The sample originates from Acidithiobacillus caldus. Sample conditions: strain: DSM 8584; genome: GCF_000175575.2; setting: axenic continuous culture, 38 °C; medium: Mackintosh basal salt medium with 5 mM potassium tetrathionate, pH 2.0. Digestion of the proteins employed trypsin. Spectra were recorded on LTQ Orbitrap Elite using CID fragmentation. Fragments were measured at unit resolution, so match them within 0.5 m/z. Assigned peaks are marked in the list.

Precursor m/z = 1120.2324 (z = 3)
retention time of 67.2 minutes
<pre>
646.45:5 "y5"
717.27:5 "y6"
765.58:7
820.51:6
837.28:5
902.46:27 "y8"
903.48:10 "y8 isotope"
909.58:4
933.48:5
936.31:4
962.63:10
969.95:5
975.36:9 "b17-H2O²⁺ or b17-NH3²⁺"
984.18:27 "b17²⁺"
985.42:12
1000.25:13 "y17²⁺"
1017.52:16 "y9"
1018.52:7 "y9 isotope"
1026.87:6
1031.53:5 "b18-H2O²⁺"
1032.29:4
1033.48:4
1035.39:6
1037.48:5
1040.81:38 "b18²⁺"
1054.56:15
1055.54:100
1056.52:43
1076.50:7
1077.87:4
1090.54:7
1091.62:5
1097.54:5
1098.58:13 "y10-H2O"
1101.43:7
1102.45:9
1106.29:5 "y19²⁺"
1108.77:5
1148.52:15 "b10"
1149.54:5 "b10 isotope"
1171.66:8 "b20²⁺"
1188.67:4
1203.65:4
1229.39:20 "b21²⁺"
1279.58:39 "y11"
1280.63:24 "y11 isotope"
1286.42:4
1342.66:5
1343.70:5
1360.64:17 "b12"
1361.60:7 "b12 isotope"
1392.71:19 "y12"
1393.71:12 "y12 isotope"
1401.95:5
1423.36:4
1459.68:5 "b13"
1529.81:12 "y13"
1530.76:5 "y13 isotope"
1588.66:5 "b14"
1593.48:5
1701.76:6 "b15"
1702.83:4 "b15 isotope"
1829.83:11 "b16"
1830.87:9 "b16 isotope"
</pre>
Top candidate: EVVTEVGRDYPDVELQHLYVDNAAMQLVR (0.99)
Mods: none
Chemical formula: C147H232N40O48S
Calculated monoisotopic mass: 3357.6663 Da
Share of listed intensity explained: 55%
Bond coverage: 12 of 28
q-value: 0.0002
Protein: 3-isopropylmalate dehydrogenase (leuB, A0A1E7YRG8)
Protein's organism: Acidithiobacillus caldus
Observed mass: 3357.675 Da
Stretches of unproven order: E1-Y10, P11-D12, Y19-V20, N22-A23, M25-R29